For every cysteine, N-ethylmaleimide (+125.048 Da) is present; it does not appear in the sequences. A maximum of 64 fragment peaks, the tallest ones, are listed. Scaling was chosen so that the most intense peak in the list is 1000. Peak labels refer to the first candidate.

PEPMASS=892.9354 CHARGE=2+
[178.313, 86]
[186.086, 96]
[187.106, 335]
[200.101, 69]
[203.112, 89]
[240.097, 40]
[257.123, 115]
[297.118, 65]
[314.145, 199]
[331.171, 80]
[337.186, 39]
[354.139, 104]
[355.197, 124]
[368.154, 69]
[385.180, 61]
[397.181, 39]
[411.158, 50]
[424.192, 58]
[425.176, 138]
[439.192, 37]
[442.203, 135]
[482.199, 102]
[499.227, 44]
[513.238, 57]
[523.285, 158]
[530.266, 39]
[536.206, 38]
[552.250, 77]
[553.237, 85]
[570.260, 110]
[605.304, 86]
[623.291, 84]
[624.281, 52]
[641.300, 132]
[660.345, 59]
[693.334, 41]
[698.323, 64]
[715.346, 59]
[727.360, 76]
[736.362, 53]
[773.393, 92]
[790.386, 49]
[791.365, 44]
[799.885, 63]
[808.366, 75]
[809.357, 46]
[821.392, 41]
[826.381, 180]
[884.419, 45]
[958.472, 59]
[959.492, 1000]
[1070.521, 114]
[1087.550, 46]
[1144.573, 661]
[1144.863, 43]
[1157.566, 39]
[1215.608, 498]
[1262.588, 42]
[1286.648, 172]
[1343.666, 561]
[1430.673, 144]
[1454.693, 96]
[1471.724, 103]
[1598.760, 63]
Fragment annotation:
y10: 959.492
y12: 1144.573
y15: 1343.666
y13: 1215.608
y2: 187.106
b4: 314.145
b10: 826.381
y14: 1286.648
y6: 523.285
b16: 1430.673
b5-NH3: 425.176
b5: 442.203
b8: 641.300
y4: 355.197
internal QQ: 257.123
y11-NH3: 1070.521
b7: 570.260
y16: 1471.724
b6-NH3: 482.199
b3: 186.086
y16-NH3: 1454.693
internal PTTHPA: 605.304
b7-NH3: 553.237
b8-H2O: 623.291
b7-H2O: 552.250
y16-H2O²⁺: 727.360
b10-H2O: 808.366
internal AQ: 200.101
b4-NH3: 297.118
b9: 698.323
b18²⁺: 799.885
b18: 1598.760
internal GAQQ: 385.180
y7: 660.345
b5-H2O: 424.192
y16²⁺: 736.362
b10-NH3: 809.357
y11: 1087.550
precursor-NH3²⁺: 884.419
b6: 499.227
b18-NH3²⁺: 791.365
b14: 1262.588
y4-H2O: 337.186
Peptide matches:
* GGAQQGAAGQPTTHPAPAPA	near certain, 99%
Precursor error: -2.2 ppm; Explained intensity: 84%; Measured neutral mass: 1783.856 Da; Cleavage: one end was not made by the enzyme; Order not shown by the fragments: G1-A3, P11-T13, P15-A16, P17-A18, P19-A20

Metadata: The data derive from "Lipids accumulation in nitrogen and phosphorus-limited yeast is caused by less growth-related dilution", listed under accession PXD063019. Organisms in this study: Yarrowia lipolytica and Rhodotorula toruloides. Conditions of this sample: strain: IFO0880; material: cells; method: label-free data-dependent acquisition, Orbitrap Fusion Lumos. The enzyme used for digestion was trypsin. Precursor fragmentation: HCD.